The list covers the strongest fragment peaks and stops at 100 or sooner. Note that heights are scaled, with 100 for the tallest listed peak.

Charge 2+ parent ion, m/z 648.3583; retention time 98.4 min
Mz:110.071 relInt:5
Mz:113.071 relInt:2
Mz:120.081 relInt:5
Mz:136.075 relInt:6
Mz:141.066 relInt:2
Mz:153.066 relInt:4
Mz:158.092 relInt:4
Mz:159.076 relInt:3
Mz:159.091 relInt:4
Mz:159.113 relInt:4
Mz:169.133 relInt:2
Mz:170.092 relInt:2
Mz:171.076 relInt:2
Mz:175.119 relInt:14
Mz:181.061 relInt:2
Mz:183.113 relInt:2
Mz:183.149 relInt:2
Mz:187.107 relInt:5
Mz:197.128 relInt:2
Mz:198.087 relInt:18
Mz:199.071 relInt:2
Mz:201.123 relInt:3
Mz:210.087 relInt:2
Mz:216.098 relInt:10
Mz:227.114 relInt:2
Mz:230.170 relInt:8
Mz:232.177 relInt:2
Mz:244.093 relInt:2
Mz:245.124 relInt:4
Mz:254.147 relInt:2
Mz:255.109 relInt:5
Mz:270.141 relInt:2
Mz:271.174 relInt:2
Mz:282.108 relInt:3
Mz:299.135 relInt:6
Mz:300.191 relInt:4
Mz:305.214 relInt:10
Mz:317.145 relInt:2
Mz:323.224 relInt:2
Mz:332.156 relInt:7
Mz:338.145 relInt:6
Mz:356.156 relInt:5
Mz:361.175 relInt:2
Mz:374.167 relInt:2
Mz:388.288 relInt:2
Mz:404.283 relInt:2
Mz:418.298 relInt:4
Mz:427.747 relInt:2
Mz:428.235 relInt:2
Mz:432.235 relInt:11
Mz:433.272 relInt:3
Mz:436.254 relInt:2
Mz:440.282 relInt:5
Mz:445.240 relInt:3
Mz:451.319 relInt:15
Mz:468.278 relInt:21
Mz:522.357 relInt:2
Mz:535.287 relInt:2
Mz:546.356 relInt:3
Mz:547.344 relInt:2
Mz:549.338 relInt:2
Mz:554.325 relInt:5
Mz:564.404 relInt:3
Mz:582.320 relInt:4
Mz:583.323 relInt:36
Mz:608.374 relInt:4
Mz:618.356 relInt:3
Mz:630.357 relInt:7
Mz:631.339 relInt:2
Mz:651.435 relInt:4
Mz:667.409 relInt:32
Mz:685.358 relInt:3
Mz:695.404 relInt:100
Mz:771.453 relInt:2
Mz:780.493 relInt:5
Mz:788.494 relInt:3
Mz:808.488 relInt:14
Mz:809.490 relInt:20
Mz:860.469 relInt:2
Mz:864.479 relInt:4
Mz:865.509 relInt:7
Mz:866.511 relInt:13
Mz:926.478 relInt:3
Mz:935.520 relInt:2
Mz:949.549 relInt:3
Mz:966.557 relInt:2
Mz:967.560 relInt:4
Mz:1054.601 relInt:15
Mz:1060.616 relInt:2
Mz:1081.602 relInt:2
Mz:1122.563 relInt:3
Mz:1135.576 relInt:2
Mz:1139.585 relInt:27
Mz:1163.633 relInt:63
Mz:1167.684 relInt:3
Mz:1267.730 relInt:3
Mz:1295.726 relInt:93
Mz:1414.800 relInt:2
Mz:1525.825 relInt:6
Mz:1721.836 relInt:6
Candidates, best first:
1) (+304.21)-MISLDAWR (0.90)
Mass error: -0.6 ppm
Cleavages seen: 5 of 7
Source protein: 5'-3' exoribonuclease 1 (Xrn1, P97789)
Neutral mass: 1294.702 Da
Order not fixed by the main ion series: S3-D5
Marked peaks: 175.119 is y1 | 432.235 is y3 | 305.214 is whole tag | 158.092 is y1-NH3 | 864.479 is b5 | 159.091 is imm. W | 608.374 is a3 | 618.356 is b3-H2O | 436.254 is b1 | 549.338 is b2 | 860.469 is y7 | 935.520 is b6

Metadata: Taxon: Mus musculus. Conditions of this sample: material: chondrocytes; extract: total protein (unenriched); fraction: 04. Protease used: trypsin. Mass spectrometer: Orbitrap Fusion Lumos.